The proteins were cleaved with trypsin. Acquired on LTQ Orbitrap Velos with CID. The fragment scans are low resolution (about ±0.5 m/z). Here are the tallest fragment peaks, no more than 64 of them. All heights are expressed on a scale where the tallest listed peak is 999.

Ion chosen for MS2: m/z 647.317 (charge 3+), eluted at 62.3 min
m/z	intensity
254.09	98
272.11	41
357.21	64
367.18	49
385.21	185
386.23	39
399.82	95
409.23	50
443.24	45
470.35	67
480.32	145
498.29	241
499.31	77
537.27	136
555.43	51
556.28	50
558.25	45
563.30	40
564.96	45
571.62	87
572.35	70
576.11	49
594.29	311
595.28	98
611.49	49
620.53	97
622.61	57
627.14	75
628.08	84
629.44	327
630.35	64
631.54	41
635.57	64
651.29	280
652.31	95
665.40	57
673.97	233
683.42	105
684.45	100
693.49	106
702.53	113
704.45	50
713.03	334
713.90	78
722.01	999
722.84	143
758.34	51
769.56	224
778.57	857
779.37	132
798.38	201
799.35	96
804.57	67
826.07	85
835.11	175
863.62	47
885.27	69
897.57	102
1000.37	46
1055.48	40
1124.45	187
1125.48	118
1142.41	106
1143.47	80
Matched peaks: b(3)-H2O+ at 254.09 | b(3)+ at 272.11 | a(4)+ at 357.21 | b(4)-H2O+ at 367.18 | b(4)+ at 385.21 | b(4)+ M+1 at 386.23 | y(8)++ at 399.82 | y(9)++ at 443.24 | a(5)+ at 470.35 | y(4)+ or b(5)-H2O+ at 480.32 | b(5)+ at 498.29 | b(5)+ M+1 at 499.31 | y(5)+ at 537.27 | b(6)+ at 555.43 | y(11)++ at 564.96 | y(6)+ at 594.29 | y(6)+ M+1 at 595.28 | y(12)++ at 629.44 | y(7)+ at 651.29 | y(7)+ M+1 at 652.31 | b(13)++ at 673.97 | b(7)+ at 683.42 | y(13)++ or b(14)-H2O++ at 693.49 | b(14)++ at 702.53 | y(14)-H2O++ at 713.03 | y(14)++ at 722.01 | y(15)-H2O++ at 769.56 | y(15)++ at 778.57 | y(8)+ at 798.38 | y(8)+ M+1 at 799.35 | b(16)++ at 804.57 | y(16)-H2O++ at 826.07 | y(16)++ at 835.11 | y(9)+ at 885.27 | b(18)++ at 897.57 | y(10)+ at 1000.37 | b(10)+ at 1055.48
Best match: ASIILGQEQDSFGGGFDAK
Posterior probability: 0.99
PTMs: none | Calculated mass: 1938.9323 Da | Intensity explained: 75% | Bond coverage: 14 of 18 | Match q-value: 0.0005 | Neutral mass: 1938.929 Da | Order taken from the database: A1-I3, G15-F16, D17-A18